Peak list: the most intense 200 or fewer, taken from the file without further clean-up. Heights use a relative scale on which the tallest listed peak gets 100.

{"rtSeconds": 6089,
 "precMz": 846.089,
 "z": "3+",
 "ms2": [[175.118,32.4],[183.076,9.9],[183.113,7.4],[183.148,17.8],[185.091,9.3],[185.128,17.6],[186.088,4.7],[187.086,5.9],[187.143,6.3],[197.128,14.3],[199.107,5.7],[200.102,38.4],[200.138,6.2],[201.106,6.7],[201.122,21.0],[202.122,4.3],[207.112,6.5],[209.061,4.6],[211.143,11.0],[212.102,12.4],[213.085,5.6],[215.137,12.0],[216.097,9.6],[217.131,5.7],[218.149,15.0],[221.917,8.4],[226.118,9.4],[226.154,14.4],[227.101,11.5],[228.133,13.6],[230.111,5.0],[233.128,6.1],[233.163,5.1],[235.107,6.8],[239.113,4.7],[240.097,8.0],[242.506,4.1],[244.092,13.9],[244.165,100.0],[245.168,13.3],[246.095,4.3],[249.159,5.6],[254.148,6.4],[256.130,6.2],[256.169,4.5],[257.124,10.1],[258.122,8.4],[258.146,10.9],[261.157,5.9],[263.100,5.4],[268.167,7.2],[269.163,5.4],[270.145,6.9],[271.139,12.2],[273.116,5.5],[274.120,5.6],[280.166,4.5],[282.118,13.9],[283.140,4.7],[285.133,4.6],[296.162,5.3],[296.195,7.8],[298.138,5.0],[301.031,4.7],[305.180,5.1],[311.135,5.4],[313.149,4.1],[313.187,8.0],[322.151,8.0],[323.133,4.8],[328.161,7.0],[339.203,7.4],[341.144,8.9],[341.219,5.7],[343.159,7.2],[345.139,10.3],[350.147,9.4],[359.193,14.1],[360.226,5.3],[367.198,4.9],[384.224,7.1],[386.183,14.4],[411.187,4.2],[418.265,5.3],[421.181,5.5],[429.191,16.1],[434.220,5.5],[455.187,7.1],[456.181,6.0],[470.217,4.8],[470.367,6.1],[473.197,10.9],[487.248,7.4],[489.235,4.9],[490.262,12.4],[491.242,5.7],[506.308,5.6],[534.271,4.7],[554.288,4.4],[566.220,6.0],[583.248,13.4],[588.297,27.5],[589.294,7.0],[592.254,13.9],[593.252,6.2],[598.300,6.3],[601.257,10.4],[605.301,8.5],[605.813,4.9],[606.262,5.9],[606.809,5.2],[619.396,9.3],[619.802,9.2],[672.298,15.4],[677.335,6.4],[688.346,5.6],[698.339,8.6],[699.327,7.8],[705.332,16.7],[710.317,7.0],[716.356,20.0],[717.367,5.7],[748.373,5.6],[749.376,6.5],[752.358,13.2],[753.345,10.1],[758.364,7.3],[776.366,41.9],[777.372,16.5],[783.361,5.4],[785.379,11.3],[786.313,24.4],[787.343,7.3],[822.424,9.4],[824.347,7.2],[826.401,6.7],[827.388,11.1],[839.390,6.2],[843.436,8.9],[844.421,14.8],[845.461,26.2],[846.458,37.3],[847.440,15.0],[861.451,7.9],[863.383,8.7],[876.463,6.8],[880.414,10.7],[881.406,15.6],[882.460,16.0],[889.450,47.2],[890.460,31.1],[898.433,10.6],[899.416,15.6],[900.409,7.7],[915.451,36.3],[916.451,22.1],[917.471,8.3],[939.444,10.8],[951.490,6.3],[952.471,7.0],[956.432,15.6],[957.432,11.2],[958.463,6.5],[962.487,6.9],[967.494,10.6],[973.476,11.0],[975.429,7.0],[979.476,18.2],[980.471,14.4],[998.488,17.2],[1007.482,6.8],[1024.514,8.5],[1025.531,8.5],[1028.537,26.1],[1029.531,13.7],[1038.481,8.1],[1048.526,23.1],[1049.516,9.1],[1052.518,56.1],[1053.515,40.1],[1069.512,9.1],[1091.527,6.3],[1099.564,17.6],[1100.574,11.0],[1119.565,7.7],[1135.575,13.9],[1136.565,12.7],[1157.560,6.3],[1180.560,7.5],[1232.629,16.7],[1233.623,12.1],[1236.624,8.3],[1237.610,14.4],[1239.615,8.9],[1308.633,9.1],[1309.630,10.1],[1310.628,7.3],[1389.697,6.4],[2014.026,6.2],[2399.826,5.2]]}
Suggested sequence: GSHFYLALYWAQALAQQTQDPK [99%]
Modifications: none | Monoisotopic mass: 2535.2547 Da | Explained intensity: 37% | Protein's organism: Nitrospira moscoviensis
Explained peaks: [(244.165, "y2"), (359.193, "y3"), (487.248, "y4"), (588.297, "y5"), (716.356, "y6"), (844.421, "y7"), (915.451, "y8"), (1028.537, "y9"), (1099.564, "y10"), (282.118, "b3"), (429.191, "b4"), (592.254, "b5"), (705.332, "b6"), (776.366, "b7"), (889.450, "b8"), (1052.518, "b9"), (619.802, "b10 2+"), (1309.630, "b11"), (1025.531, "b18 2+"), (226.154, "y2-H2O"), (470.217, "y4-NH3"), (698.339, "y6-H2O"), (699.327, "y6-NH3"), (826.401, "y7-H2O"), (827.388, "y7-NH3"), (898.433, "y8-NH3"), (605.813, "y11-NH3 2+"), (1119.565, "y19-NH3 2+"), (758.364, "b7-H2O"), (677.335, "a6"), (748.373, "a7"), (271.139, "internal-AQA"), (313.187, "internal-QAL"), (328.161, "internal-AQQ"), (341.144, "internal-QDP"), (345.139, "internal-TQD"), (384.224, "internal-AQAL"), (386.183, "internal-WAQ"), (473.197, "internal-QTQD"), (534.271, "internal-ALYW"), (245.168, "y2 isotope"), (593.252, "b5 isotope"), (777.372, "b7 isotope"), (890.460, "b8 isotope"), (916.451, "y8 isotope"), (1053.515, "b9 isotope"), (1100.574, "y10 isotope"), (1310.628, "b11 isotope")]

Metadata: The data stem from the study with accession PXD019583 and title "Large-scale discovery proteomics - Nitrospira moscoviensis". The sample material stems from Nitrospira moscoviensis. Sample details: run type: fraction series; strain: M-1; genome: NZ_CP011801.1; material: cells; medium: NOB mineral salts medium with nitrite; setting: membrane bioreactor, steady state; extract: soluble protein fraction, high pH reversed-phase fractionated; fraction: high pH fraction 8. The peptides result from digestion with trypsin. Which instrument? Q Exactive.